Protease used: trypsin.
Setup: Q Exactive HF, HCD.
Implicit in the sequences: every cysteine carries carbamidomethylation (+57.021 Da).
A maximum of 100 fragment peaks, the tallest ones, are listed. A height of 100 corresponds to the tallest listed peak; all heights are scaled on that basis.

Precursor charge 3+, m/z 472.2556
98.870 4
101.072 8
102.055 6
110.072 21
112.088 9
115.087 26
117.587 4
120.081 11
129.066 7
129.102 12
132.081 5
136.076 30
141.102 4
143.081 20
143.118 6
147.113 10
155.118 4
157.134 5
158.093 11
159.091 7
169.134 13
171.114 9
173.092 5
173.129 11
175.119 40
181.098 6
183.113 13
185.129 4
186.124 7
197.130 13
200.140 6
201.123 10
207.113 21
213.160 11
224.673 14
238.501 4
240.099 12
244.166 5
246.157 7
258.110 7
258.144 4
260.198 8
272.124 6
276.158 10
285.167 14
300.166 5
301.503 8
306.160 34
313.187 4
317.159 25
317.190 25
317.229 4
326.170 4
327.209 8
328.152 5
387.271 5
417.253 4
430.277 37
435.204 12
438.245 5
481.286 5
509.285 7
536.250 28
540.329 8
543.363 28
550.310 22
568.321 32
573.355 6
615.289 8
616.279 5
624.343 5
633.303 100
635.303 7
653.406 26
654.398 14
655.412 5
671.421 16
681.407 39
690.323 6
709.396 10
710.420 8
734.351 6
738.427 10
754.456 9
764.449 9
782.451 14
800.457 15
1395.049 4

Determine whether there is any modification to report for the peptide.
Modifications to report: none.

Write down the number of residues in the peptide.
13 residues long.

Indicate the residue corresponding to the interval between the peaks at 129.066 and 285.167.
A gap of 156.101 fits arginine (R), residue mass 156.101.

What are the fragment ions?
a2 (101.072); Imm-E (102.055); Imm-R-NH3 (112.088); b2 (129.066); y1-NH3 (158.093); y1 (175.119); b3 (285.167); y2 (306.160); y5 2+ (317.159); internal PTE (328.152); y3 (435.204); b5 (481.286); y4 (536.250); a6 (540.329); b6-H2O (550.310); b6 (568.321); y5-H2O (615.289); y5-NH3 (616.279); y5 (633.303); a7 (653.406); b7 (681.407); y6 (734.351); a8 (754.456); b8-H2O (764.449); b8 (782.451)

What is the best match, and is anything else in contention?
  AGRPVSLTPTEMR (prob. 99%)
Probable second peptide in the scan: AAEQLLAAR (2+), giving b2 (143.081); y2 (246.157); b3 (272.124); y4 (430.277); y5 (543.363); y6 (671.421); y7 (800.457)